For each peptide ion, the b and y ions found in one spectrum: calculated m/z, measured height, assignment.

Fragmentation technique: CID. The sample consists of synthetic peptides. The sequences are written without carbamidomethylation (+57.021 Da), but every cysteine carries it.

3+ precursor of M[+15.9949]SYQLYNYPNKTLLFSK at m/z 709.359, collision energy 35
234.145(22) "y2"
235.075(65) "b2"
381.213(43) "y3"
398.138(109) "b3"
494.297(33) "y4"
524.313(119) "y9(2+)"
526.197(43) "b4"
605.845(141) "y10(2+)"
607.381(54) "y5"
639.281(76) "b5"
662.867(217) "y11(2+)"
744.398(879) "y12(2+)"
760.348(22) "b12(2+)"
800.940(815) "y13(2+)"
802.344(250) "b6"
816.890(33) "b13(2+)"
864.970(912) "y14(2+)"
873.432(11) "b14(2+)"
916.387(43) "b7"
946.501(999) "y15(2+)"
950.567(22) "y8"
990.017(337) "y16(2+)"
1047.620(65) "y9"
1079.450(43) "b8"
1176.503(11) "b9"

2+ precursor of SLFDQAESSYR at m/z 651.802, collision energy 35
201.123(70) "b2"
338.182(100) "y2"
348.192(80) "b3"
420.696(10) "y7(2+)"
425.214(160) "y3"
463.219(100) "b4"
512.246(400) "y4"
551.744(999) "y9(2+)"
591.277(150) "b5"
608.286(20) "y10(2+)"
641.289(330) "y5"
662.314(100) "b6"
712.326(390) "y6"
791.357(200) "b7"
840.385(200) "y7"
878.389(90) "b8"
955.412(440) "y8"
965.421(50) "b9"
1102.480(410) "y9"
1128.484(30) "b10"

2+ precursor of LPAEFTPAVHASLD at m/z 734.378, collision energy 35
247.129(20) "y2"
282.181(30) "b3"
405.198(30) "y4"
411.224(90) "b4"
455.735(30) "y9(2+)"
529.269(30) "y10(2+)"
532.282(260) "b10(2+)"
542.257(200) "y5"
558.292(90) "b5"
567.801(340) "b11(2+)"
593.791(50) "y11(2+)"
611.317(400) "b12(2+)"
629.309(60) "y12(2+)"
641.325(220) "y6"
659.340(999) "b6"
667.859(539) "b13(2+)"
677.836(490) "y13(2+)"
712.362(230) "y7"
756.393(30) "b7"
809.415(490) "y8"
827.430(170) "b8"
910.463(300) "y9"
926.498(220) "b9"
1057.531(240) "y10"
1063.557(110) "b10"
1134.594(30) "b11"
1186.574(70) "y11"
1221.626(40) "b12"
1257.611(100) "y12"
1354.664(10) "y13"

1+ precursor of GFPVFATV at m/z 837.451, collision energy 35
302.150(30) "b3"
401.218(70) "b4"
437.239(60) "y4"
548.287(270) "b5"
619.324(959) "b6"
633.361(999) "y6"
720.372(919) "b7"

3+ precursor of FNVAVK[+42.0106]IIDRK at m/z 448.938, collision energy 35
152.111(10) "y2(2+)"
262.119(230) "b2"
303.214(60) "y2"
351.203(10) "b6(2+)"
361.187(50) "b3"
407.761(100) "y6(2+)"
418.241(20) "y3"
432.224(10) "b4"
457.295(210) "y7(2+)"
492.814(380) "y8(2+)"
531.293(40) "b5"
542.348(999) "y9(2+)"
599.369(190) "y10(2+)"
599.851(140) "b10(2+)"
644.409(70) "y5"
701.398(10) "b6"

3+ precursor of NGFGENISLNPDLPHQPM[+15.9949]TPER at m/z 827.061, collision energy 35
319.140(60) "b3"
401.214(10) "y3"
505.204(20) "b5"
506.237(40) "y8(2+)"
554.764(100) "y9(2+)"
611.306(100) "y10(2+)"
619.247(20) "b6"
668.819(20) "y11(2+)"
717.346(539) "y12(2+)"
732.331(100) "b7"
746.350(90) "y6"
774.367(320) "y13(2+)"
803.386(20) "b15(2+)"
874.409(999) "y7"
915.942(40) "b17(2+)"
930.967(220) "y16(2+)"
932.447(80) "b9"
987.989(330) "y17(2+)"
989.460(60) "b18(2+)"
1011.468(20) "y8"
1046.490(70) "b10"
1052.510(100) "y18(2+)"
1081.021(649) "y19(2+)"
1108.520(70) "y9"
1154.555(30) "y20(2+)"
1221.604(20) "y10"
1258.570(30) "b12"
1371.654(20) "b13"

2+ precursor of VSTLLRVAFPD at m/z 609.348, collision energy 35
231.098(450) "y2"
378.166(759) "y3"
494.303(30) "b9(2+)"
514.324(20) "b5"
516.298(10) "y9(2+)"
542.829(90) "b10(2+)"
548.271(30) "y5"
670.425(40) "b6"
704.373(50) "y6"
769.493(40) "b7"
817.457(60) "y7"
840.530(999) "b8"
930.541(10) "y8"
987.599(889) "b9"
1031.588(20) "y9"